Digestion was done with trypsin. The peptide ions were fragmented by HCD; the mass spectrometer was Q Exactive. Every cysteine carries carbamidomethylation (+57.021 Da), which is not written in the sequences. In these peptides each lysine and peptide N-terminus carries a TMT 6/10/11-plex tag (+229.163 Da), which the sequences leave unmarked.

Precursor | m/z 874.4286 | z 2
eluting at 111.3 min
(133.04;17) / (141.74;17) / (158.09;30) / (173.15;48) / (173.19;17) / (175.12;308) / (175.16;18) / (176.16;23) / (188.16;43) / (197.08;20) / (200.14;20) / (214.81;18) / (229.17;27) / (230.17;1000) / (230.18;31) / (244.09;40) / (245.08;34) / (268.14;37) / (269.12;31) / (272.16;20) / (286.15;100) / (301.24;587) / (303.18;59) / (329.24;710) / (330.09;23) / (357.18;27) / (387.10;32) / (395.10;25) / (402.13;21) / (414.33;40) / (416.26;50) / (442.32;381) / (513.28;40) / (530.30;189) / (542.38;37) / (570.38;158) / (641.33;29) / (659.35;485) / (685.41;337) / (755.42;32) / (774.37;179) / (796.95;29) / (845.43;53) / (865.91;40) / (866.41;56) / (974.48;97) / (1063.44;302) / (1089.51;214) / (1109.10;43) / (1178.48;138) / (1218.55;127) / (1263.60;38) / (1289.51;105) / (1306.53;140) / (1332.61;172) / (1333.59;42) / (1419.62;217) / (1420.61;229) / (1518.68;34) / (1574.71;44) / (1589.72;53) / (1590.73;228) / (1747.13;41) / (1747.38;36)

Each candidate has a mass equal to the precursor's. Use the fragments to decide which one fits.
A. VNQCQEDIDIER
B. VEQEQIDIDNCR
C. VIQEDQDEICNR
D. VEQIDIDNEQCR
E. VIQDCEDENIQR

E

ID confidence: confident
Labelled peaks:
| m/z | ion |
|---|---|
| 133.04 | imm. C(cam) |
| 158.09 | y1-NH3 |
| 175.12 | y1 |
| 230.17 | cleaved tag |
| 244.09 | internal QD |
| 245.08 | internal ED |
| 286.15 | y2-NH3 |
| 301.24 | a1 |
| 303.18 | y2 |
| 329.24 | b1 |
| 357.18 | internal IQD |
| 414.33 | a2 |
| 416.26 | y3 |
| 442.32 | b2 |
| 513.28 | y4-NH3 |
| 530.30 | y4 |
| 542.38 | a3 |
| 570.38 | b3 |
| 641.33 | y5-H2O |
| 659.35 | y5 |
| 685.41 | b4 |
| 774.37 | y6 |
| 845.43 | b5 |
| 865.91 | p-NH3++ |
| 866.41 | p-NH3++ isotope |
| 974.48 | b6 |
| 1063.44 | y8 |
| 1089.51 | b7 |
| 1178.48 | y9 |
| 1218.55 | b8 |
| 1289.51 | y10-NH3 |
| 1306.53 | y10 |
| 1419.62 | y11 |